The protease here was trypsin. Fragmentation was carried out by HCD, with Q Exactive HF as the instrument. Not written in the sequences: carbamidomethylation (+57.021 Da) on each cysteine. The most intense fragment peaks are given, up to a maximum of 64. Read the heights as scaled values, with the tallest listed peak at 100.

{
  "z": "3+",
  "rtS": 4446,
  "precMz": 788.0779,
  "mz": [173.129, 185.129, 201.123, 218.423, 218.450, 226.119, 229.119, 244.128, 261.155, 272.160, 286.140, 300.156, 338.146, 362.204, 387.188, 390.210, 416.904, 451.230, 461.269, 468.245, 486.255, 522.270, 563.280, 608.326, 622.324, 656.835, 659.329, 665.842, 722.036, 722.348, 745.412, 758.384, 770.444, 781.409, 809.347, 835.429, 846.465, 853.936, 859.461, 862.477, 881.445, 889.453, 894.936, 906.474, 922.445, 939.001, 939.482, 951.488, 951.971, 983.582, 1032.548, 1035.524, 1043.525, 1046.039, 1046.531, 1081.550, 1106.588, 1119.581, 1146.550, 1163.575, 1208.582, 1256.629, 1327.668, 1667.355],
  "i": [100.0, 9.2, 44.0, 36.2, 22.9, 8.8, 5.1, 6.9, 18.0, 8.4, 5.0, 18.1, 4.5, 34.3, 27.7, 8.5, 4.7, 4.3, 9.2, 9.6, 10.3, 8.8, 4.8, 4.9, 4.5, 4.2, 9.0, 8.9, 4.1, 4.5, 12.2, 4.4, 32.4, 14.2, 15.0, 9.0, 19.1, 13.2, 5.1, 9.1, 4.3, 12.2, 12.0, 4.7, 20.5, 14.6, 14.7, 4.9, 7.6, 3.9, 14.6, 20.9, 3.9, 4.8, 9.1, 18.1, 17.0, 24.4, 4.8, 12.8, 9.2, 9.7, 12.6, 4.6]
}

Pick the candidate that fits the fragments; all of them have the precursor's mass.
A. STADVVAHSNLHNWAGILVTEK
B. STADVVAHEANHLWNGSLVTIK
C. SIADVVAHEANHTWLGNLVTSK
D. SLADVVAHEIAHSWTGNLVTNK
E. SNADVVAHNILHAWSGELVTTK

(D)
A count of matched b and y ions gives 0 for A, 1 for B, 10 for C, 23 for D and 0 for E.

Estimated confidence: near certain
Matched peaks: 173.129: a2, 185.129: internal LA, 201.123: b2, 244.128: y2-NH3, 261.155: y2, 272.160: b3, 286.140: internal ADV, 300.156: internal LAD, 338.146: internal AHE, 362.204: y3, 387.188: b4, 451.230: internal AHEI, 461.269: y4, 468.245: b5-H2O, 486.255: b5, 622.324: b12^2+, 656.835: b13-H2O^2+, 665.842: b13^2+, 745.412: y7, 846.465: y8, 853.936: y15^2+, 889.453: y16^2+, 894.936: b17^2+, 939.001: y17^2+, 951.488: b18^2+, 1032.548: y9, 1046.039: y19^2+, 1081.550: y20^2+, 1106.588: b11, 1119.581: y10, 1256.629: y11, 1327.668: y12